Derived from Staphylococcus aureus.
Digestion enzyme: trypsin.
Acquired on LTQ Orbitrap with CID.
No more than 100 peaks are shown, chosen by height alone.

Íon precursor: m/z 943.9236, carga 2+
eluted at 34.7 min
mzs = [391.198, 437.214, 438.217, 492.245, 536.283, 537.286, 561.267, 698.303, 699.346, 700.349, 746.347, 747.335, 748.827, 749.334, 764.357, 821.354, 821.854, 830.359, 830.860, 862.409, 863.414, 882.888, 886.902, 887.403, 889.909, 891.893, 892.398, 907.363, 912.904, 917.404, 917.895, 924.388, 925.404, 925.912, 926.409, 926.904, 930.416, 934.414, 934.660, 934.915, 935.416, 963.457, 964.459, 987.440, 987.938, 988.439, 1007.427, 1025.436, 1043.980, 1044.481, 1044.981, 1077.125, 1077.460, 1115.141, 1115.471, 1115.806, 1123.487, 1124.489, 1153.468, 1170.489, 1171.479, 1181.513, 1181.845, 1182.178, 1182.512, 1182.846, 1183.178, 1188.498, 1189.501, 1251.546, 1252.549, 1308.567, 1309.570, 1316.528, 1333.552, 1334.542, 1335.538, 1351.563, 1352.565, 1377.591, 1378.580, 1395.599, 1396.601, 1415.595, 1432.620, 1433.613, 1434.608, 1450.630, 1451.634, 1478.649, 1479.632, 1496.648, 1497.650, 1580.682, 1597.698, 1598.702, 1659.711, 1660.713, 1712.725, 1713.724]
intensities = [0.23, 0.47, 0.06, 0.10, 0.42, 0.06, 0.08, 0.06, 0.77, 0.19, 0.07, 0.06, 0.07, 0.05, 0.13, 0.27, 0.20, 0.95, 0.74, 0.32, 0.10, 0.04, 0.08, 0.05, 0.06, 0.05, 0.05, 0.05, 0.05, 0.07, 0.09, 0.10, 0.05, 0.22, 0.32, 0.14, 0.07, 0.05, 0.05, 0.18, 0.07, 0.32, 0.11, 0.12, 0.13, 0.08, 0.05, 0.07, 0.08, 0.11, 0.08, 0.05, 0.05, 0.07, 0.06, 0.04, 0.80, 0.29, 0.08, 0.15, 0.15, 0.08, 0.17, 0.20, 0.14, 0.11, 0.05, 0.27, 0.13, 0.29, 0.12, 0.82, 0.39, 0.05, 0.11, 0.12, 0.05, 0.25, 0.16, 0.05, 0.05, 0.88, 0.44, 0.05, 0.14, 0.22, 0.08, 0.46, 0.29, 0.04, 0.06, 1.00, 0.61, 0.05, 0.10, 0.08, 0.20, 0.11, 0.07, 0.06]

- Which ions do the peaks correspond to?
  - 437.21: y3
- 536.28: y4
- 699.35: y5
- 862.41: y6
- 963.46: y7
- 1123.49: y8
- 1251.55: y9
- 1308.57: y10
- 1395.60: y11
- 698.30: y11(2+)
- 1496.65: y12
- 748.83: y12(2+)
- 1659.71: y13
- 830.36: y13(2+)
- 886.90: y14(2+)
- 391.20: b3
- 492.25: b4
- 764.36: b7
- 924.39: b8
- 1025.44: b9
- 1188.50: b10
- 1351.56: b11
- 1450.63: b12
- 1597.70: b13
- 1712.73: b14
- 1377.59: y11-H2O
- 1478.65: y12-H2O
- 1479.63: y12-NH3
- 821.35: y13-H2O(2+)
- 561.27: b5-H2O
- 746.35: b7-H2O
- 747.34: b7-NH3
- 907.36: b8-NH3
- 1007.43: b9-H2O
- 1170.49: b10-H2O
- 1171.48: b10-NH3
- 1333.55: b11-H2O
- 1334.54: b11-NH3
- 1432.62: b12-H2O
- 1433.61: b12-NH3
- 1580.68: b13-NH3
- 934.92: precursor-H2O(2+)
- 438.22: y3 M+1
- 537.29: y4 M+1
- 700.35: y5 M+1
- 749.33: y12(2+) M+1
- 821.85: y13-H2O(2+) M+1
- 830.86: y13(2+) M+1
- 863.41: y6 M+1
- 887.40: y14(2+) M+1
- 935.42: precursor-H2O(2+) M+1
- 964.46: y7 M+1
- 1124.49: y8 M+1
- 1189.50: b10 M+1
- 1252.55: y9 M+1
- 1309.57: y10 M+1
- 1335.54: b11-NH3 M+1
- 1352.57: b11 M+1
- 1396.60: y11 M+1
- 1434.61: b12-NH3 M+1
- 1451.63: b12 M+1
- 1497.65: y12 M+1
- 1598.70: b13 M+1
- 1660.71: y13 M+1
- 1713.72: b14 M+1

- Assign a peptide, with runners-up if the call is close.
  1) NLYTSGQC[+57.0215]TYYVFDR	0.99

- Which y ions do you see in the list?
  y3, y4, y5, y6, y7, y8, y9, y10, y11, y12, y13 and y14.

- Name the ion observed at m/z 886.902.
  m/z 886.902 is y14(2+): the last 14 residues (LYTSGQCTYYVFDR), charge 2+.

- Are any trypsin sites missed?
  None.

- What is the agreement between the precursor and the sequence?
  Calculated m/z 943.9225 implies an error of +1.1 ppm.